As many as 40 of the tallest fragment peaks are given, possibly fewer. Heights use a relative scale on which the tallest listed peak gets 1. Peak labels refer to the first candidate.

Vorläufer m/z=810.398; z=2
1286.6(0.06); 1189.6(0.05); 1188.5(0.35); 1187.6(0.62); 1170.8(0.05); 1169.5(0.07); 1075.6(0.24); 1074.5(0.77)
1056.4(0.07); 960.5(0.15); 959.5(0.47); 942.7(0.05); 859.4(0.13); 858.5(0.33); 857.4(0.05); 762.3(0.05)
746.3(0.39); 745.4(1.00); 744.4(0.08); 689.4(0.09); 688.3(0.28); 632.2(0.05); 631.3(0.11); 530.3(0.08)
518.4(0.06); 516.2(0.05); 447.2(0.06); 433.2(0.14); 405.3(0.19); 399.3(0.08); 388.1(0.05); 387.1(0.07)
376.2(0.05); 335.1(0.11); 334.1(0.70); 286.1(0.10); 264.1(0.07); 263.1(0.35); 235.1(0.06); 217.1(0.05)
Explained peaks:
405.3: y3 +TER
631.3: y5 +PE
688.3: y6 +G
745.4: y7 +G
858.5: y8 +I
959.5: y9 +T
1074.5: y10 +D
1187.6: y11 +L
1286.6: y12 +V
263.1: b2 +FD
334.1: b3 +A
433.2: b4 +V
762.3: b7 +LDT
286.1: y2-H2O
387.1: y3-H2O
516.2: y4-H2O
1056.4: y10-H2O
1169.5: y11-H2O
744.4: b7-H2O
857.4: b8-H2O
235.1: a2
518.4: a5
632.2: y5 M+1
689.4: y6 M+1
746.3: y7 M+1
859.4: y8 M+1
960.5: y9 M+1
1075.6: y10 M+1
1188.5: y11 M+1
Assignment: FDAVLDTIGGPETER
Probability correct: 99%
Close rivals: none found
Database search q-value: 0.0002
Observed mass: 1618.781 Da

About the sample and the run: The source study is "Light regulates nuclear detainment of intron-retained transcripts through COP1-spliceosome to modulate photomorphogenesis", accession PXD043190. organism=Arabidopsis thaliana. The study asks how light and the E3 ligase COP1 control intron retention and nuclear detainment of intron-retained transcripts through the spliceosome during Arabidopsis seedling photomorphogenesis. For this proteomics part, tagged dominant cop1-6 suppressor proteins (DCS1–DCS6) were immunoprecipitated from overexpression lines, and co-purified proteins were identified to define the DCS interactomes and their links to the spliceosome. The digest was prepared with trypsin. How were the spectra acquired? On Orbitrap Fusion, using HCD. Low-resolution MS/MS; allow 0.5 m/z on fragment masses.